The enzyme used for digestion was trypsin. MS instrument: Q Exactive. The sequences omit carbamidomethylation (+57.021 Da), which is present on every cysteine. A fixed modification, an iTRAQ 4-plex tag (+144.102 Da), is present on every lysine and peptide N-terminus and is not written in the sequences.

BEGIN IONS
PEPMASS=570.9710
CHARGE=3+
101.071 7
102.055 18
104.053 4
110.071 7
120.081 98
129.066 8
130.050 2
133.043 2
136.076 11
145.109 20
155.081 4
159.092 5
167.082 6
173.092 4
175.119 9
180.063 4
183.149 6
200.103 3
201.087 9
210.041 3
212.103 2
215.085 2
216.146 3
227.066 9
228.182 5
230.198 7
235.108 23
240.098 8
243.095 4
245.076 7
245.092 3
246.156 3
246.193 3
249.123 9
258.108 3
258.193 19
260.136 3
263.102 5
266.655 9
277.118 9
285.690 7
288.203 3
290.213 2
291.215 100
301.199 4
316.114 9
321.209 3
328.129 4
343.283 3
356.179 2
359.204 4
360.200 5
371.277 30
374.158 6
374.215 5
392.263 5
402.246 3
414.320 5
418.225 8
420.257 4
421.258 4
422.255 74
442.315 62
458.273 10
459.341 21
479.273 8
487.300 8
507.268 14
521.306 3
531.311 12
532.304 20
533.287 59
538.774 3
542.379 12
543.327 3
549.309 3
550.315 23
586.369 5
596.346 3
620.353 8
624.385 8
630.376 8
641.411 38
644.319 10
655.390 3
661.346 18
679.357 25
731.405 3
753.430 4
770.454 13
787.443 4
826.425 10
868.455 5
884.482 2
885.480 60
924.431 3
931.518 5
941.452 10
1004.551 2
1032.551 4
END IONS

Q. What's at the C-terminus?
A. That is lysine (K).

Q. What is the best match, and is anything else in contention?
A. LLAQAEDFEQMK (secure, 99%)

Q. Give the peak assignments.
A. y1 291.215; y2 422.255; y3 550.315; y4 679.357; y5 826.425; y6 941.452; b1 258.193; b2 371.277; b3 442.315; b5 641.411; b6 770.454; b7 885.480; b8 1032.551; y3-H2O 532.304; y3-NH3 533.287; y4-H2O 661.346; y6-NH3 924.431; b5-NH3 624.385; b6-NH3 753.430; b7-NH3 868.455; a1 230.198; a2 343.283; a3 414.320; a8 1004.551; internal AE-CO 173.092; internal AQ 200.103; internal AE 201.087; internal ED-H2O 227.066; internal DF-CO 235.108; internal EQ-H2O 240.098; internal ED 245.076; internal FE-CO 249.123; internal EQ 258.108; internal DF 263.102; internal FE 277.118; internal AED 316.114; immonium Q 101.071; immonium E 102.055; immonium M 104.053; immonium F 120.081; whole tag 145.109

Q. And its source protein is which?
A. V-type proton ATPase subunit d 2 (Atp6v0d2, Q80SY3), residues 254 to 265.

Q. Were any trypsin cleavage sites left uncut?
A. No missed sites.

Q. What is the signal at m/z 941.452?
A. m/z 941.452 corresponds to y6, i.e. the last 6 residues (DFEQMK), charge 1+.

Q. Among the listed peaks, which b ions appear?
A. b1, b2, b3, b5, b6, b7 and b8.